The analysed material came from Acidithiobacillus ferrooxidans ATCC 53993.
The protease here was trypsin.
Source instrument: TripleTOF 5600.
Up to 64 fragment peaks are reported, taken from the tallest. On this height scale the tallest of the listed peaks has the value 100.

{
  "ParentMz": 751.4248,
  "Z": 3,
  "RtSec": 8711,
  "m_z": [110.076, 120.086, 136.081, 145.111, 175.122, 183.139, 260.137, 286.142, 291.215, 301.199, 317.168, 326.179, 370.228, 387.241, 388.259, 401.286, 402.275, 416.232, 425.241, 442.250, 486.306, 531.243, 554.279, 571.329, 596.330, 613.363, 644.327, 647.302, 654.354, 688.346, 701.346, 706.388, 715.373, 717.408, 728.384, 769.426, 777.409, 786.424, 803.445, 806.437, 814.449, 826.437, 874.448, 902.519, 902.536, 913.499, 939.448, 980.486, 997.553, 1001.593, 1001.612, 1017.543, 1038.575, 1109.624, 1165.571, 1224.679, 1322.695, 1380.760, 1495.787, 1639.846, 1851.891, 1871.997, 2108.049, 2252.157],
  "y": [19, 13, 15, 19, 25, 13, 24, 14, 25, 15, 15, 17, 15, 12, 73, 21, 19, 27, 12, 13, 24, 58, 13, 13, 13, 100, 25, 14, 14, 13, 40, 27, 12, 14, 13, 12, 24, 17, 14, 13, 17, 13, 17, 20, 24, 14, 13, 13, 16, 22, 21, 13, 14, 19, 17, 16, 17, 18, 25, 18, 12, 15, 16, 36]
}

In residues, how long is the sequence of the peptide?
A total of 20 residues.

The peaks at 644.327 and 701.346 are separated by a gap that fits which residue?
Taking the difference yields 57.019, in agreement with glycine (G), residue mass 57.021.

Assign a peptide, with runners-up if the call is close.
[+144.1021]-DGVDLGLVGEVARVDPDIIR - highly likely, 90%

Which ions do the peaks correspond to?
175.12 is y1; 260.14 is b1; 401.29 is y3; 416.23 is b3; 531.24 is b4; 596.33 is y5-NH3; 613.36 is y5; 644.33 is b5; 701.35 is b6; 728.38 is y6; 814.45 is b7; 913.50 is b8; 1322.70 is y12-NH3; 1639.85 is b15

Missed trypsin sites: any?
Total missed: 1 (after R13).

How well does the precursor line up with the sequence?
The m/z should be 751.4171 in theory, so the error is +10.3 ppm.

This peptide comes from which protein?
Acetylglutamate kinase (argB, A0A2W1K6R7), residues 143 to 162.

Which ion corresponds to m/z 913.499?
The ion at m/z 913.499 is b8, corresponding to the first 8 residues (DGVDLGLV), charge 1+.